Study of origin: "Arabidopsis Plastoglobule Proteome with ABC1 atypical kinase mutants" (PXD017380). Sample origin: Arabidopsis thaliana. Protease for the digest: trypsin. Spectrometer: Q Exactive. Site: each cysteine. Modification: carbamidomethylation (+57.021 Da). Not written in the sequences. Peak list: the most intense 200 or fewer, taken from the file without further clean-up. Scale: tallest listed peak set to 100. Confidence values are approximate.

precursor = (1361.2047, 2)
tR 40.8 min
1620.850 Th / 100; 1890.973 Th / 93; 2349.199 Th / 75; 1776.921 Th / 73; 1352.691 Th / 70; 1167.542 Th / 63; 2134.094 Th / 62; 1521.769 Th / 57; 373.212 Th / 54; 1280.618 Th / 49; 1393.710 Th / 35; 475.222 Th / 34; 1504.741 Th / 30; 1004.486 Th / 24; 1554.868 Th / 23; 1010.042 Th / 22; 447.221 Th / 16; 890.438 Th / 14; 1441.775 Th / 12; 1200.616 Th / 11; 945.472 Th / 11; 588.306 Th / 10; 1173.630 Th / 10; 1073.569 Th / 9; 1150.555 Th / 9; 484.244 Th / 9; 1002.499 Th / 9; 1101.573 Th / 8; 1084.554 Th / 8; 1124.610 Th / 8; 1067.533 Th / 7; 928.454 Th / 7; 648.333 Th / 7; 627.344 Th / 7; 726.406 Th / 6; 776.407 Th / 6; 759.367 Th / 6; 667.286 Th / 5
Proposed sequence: [-17.0265]-QTYVLDKNGVVQLIYNNQFQPEK
How sure: high
Molecular formula: C124H189N31O38
Calculated monoisotopic mass: 2720.3810 Da
Matched intensity: 95%
Bond coverage: 17 of 22
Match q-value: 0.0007
Observed mass: 2720.395 Da
Order taken from the database: Q1-Y3, F19-Q20, P21-K23
Annotation: y3 at 373.212; b4 at 475.222; y4-17 at 484.244; b5 at 588.306; y5 at 648.333; y6-17 at 759.367; y6 at 776.407; y7 at 890.438; b8-17 at 928.454; b8 at 945.472; b9 at 1002.499; y8 at 1004.486; y17(2+) at 1010.042; y18(2+) at 1067.533; a10 at 1073.569; b10-17 at 1084.554; b10 at 1101.573; y9 at 1167.542; y20(2+) at 1173.630; b11 at 1200.616; y10 at 1280.618; prec-17(2+) at 1352.691; y11 at 1393.710; b13 at 1441.775; y12-17 at 1504.741; y12 at 1521.769; b14 at 1554.868; y13 at 1620.850; y15 at 1776.921; y16 at 1890.973; y18 at 2134.094; b20 at 2349.199